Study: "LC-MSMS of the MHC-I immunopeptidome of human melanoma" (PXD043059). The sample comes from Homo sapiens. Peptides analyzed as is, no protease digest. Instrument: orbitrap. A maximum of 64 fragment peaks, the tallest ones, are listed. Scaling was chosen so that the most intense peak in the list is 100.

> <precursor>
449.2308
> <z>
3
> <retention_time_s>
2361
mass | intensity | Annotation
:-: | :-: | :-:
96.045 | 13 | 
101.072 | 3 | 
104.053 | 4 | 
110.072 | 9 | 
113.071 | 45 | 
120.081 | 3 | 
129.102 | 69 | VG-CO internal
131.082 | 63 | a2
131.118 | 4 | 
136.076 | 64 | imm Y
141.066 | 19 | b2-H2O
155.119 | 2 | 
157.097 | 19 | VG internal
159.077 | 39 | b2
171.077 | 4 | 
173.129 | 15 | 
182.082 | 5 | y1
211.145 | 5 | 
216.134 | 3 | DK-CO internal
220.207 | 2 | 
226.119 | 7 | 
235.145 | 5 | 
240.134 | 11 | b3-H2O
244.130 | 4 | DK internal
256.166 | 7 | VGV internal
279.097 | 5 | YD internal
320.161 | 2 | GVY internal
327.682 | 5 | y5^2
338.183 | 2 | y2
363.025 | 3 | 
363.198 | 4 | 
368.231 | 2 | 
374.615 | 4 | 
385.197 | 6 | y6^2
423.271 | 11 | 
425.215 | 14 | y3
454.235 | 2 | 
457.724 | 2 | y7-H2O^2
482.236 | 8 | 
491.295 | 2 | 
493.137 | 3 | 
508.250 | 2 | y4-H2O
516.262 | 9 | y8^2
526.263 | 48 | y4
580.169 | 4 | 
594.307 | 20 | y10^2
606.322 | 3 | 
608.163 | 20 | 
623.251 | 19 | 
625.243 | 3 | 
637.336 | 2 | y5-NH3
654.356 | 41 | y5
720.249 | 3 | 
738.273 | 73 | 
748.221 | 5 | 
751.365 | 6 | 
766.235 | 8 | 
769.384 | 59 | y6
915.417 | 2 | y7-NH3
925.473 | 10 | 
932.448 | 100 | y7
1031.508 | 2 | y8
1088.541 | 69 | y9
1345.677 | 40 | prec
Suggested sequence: GTVGVYDKTSRY, secure, 99%
Modified residues: none
Precursor error: +2.4 ppm
Intensity explained: 70%
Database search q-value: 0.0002
Observed mass: 1344.671 Da